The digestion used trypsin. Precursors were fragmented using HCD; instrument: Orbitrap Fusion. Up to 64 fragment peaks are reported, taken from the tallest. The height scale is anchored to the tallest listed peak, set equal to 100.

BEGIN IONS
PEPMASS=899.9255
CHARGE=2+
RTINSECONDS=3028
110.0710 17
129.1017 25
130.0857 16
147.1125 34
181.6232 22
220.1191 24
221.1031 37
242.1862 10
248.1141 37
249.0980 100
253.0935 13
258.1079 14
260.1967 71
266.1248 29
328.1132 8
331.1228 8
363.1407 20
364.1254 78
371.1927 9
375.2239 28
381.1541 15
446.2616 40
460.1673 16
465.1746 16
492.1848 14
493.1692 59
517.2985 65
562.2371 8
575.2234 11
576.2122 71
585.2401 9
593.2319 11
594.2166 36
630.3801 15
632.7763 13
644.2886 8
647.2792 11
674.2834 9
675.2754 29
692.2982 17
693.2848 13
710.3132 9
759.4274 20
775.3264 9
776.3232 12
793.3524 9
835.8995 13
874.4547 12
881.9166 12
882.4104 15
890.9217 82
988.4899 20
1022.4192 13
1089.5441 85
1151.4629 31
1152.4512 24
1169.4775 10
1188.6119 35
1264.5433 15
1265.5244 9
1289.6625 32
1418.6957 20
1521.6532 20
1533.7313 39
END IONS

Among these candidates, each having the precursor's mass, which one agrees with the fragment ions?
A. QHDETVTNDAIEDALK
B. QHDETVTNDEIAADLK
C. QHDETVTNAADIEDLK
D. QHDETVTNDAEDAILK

Pick B, QHDETVTNDEIAADLK. Tally of matched b and y ions: 15 for A, 20 for B, 14 for C and 14 for D.

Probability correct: 99%
Peak annotations: 147.1125: y1, 260.1967: y2, 375.2239: y3, 446.2616: y4, 517.2985: y5, 630.3801: y6, 759.4274: y7, 874.4547: y8, 988.4899: y9, 1089.5441: y10, 1188.6119: y11, 1289.6625: y12, 1418.6957: y13, 1533.7313: y14, 835.8995: y15++, 266.1248: b2, 381.1541: b3, 710.3132: b6, 1169.4775: b10, 585.2401: b10++, 129.1017: y1-H2O, 130.0857: y1-NH3, 242.1862: y2-H2O, 248.1141: b2-H2O, 249.0980: b2-NH3, 363.1407: b3-H2O, 364.1254: b3-NH3, 492.1848: b4-H2O, 493.1692: b4-NH3, 593.2319: b5-H2O, 594.2166: b5-NH3, 692.2982: b6-H2O, 693.2848: b6-NH3, 793.3524: b7-H2O, 1022.4192: b9-H2O, 1151.4629: b10-H2O, 1152.4512: b10-NH3, 1264.5433: b11-H2O, 1265.5244: b11-NH3, 632.7763: b11-H2O++, 1521.6532: b14-H2O, 890.9217: precursor-H2O++, 253.0935: int HD, 258.1079: int AAD, 331.1228: int TND, 371.1927: int IAAD, 460.1673: int TNDE, 110.0710: H immonium